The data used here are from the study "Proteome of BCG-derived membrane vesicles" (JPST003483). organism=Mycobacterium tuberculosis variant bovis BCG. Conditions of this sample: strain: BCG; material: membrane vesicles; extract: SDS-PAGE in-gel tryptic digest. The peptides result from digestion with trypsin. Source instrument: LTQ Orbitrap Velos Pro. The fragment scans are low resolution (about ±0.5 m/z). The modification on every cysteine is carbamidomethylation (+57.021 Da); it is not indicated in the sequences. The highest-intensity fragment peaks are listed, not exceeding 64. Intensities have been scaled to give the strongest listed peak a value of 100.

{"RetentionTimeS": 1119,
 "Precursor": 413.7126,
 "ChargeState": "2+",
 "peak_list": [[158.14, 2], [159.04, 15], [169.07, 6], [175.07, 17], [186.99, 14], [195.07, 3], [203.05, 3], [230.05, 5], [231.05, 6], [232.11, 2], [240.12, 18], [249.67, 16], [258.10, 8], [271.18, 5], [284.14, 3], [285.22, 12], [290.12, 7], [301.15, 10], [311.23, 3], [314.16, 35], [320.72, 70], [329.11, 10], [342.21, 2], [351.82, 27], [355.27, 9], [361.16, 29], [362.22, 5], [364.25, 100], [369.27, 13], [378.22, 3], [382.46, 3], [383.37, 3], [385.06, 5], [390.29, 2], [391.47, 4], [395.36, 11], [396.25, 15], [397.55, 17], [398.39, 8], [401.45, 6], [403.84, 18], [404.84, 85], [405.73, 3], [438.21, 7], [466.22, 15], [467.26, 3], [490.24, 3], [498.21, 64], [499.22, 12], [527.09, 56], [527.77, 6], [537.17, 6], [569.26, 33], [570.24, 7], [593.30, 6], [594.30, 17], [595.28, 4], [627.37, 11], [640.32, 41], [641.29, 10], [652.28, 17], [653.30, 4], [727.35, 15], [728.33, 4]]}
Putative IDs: {"VSAAHADR": "confident, 99%"}
Chemical formula: C33H55N13O12 | Calculated monoisotopic mass: 825.4093 Da | Error: +1.6 ppm | Matched intensity: 68% | Bond coverage: 7 of 7 | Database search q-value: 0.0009 | Protein's organism: Mycobacterium tuberculosis | Cleavage: one end was not made by the enzyme | Residues the ladder does not order: none
Annotation:
m/z 158.14: y1-NH3
m/z 159.04: a2
m/z 169.07: b2-H2O
m/z 175.07: y1
m/z 186.99: b2
m/z 230.05: a3
m/z 240.12: b3-H2O
m/z 249.67: y4^2+
m/z 258.10: b3
m/z 285.22: y5^2+
m/z 290.12: y2
m/z 301.15: a4
m/z 311.23: b4-H2O
m/z 320.72: y6^2+
m/z 329.11: b4
m/z 361.16: y3
m/z 362.22: y3 isotope
m/z 364.25: y7^2+
m/z 404.84: prec-H2O^2+
m/z 438.21: a5
m/z 466.22: b5
m/z 467.26: b5 isotope
m/z 498.21: y4
m/z 499.22: y4 isotope
m/z 537.17: b6
m/z 569.26: y5
m/z 570.24: y5 isotope
m/z 640.32: y6
m/z 641.29: y6 isotope
m/z 652.28: b7
m/z 653.30: b7 isotope
m/z 727.35: y7
m/z 728.33: y7 isotope